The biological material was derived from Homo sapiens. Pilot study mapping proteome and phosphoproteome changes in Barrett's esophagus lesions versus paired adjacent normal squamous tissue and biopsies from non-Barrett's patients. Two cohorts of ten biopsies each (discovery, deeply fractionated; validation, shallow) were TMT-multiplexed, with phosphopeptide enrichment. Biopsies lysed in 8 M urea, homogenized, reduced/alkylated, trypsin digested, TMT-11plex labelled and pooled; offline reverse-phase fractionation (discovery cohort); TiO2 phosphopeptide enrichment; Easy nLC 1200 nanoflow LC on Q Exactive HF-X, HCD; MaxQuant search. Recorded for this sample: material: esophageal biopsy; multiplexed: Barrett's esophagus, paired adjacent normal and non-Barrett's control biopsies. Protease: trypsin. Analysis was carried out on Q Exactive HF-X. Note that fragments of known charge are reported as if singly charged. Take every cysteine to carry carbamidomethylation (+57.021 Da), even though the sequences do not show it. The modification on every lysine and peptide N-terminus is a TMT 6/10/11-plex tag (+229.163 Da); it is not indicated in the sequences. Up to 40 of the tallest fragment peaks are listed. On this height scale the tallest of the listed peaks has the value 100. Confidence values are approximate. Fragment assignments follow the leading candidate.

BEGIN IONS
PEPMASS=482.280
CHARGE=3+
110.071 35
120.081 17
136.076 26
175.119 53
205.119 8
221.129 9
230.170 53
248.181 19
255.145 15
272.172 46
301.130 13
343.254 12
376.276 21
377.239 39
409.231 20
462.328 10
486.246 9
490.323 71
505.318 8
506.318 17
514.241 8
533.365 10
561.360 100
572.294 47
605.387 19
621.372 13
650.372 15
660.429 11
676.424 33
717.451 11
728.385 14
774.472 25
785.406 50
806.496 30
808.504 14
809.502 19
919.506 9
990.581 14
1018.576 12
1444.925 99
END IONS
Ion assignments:
* 175.119 = y1
* 272.172 = y2
* 409.231 = y3
* 205.119 = y3 2+
* 572.294 = y4
* 728.385 = y6
* 785.406 = y7
* 377.239 = b1
* 490.323 = b2
* 561.360 = b3
* 660.429 = b4
* 717.451 = b5
* 774.472 = b6
* 255.145 = y2-NH3
* 462.328 = a2
* 533.365 = a3
* 301.130 = YH internal
* 110.071 = imm(H)
* 120.081 = imm(F)
* 136.076 = imm(Y)
* 230.170 = cleaved tag
Peptide: FLAVGGVYHPR
ID confidence: 0.99
Not ruled out: none found
Monoisotopic mass: 1443.8190 Da
Intensity explained: 64%
Cleavages seen: 10 of 10
Protein match: Glutathione S-transferase 3, mitochondrial (MGST3, O14880)
Protein positions: 74-84
Protein's organism: Homo sapiens
Measured neutral mass: 1443.818 Da